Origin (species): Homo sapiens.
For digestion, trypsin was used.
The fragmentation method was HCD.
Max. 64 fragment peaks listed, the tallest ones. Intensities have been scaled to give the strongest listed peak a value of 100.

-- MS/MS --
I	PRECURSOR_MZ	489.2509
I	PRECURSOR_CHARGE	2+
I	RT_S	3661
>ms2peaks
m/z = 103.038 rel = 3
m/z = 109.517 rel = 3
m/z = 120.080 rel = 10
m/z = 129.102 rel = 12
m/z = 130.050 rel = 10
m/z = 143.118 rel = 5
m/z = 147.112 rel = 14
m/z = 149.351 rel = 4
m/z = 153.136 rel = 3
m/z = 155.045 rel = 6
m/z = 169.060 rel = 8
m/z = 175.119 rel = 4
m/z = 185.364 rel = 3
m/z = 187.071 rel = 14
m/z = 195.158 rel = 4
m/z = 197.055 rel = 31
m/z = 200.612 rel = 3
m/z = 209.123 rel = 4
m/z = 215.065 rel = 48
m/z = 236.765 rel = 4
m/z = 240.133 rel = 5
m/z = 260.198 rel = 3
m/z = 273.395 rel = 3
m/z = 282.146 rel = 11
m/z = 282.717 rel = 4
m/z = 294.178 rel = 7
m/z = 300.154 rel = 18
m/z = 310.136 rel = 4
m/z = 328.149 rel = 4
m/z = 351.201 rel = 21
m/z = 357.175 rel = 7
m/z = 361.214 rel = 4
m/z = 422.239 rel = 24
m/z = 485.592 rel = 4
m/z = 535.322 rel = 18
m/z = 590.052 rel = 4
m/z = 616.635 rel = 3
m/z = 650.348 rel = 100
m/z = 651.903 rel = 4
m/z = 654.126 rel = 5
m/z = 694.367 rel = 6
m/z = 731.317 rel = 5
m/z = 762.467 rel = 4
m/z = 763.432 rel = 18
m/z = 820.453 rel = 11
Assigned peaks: 147.11 (y(1)), 294.18 (y(2)), 351.20 (y(3)), 422.24 (y(4)), 535.32 (y(5)), 650.35 (y(6)), 763.43 (y(7)), 820.45 (y(8)), 215.07 (b(2)), 328.15 (b(3)), 129.10 (y(1)-H2O), 197.06 (b(2)-H2O), 310.14 (b(3)-H2O), 130.05 (a(1)), 187.07 (a(2)), 300.15 (a(3)), 357.18 (int DLAG), 120.08 (immonium F)
Proposed peptide: (+42.01)-DGIDLAGFK
Match probability: 0.99
Modified residues: acetylation on the N-terminus
Elemental formula: C44H68N10O15
Explained intensity: 76%
Backbone bonds with an ion: 8 of 8
Neutral mass: 976.487 Da
Residues the ladder does not order: none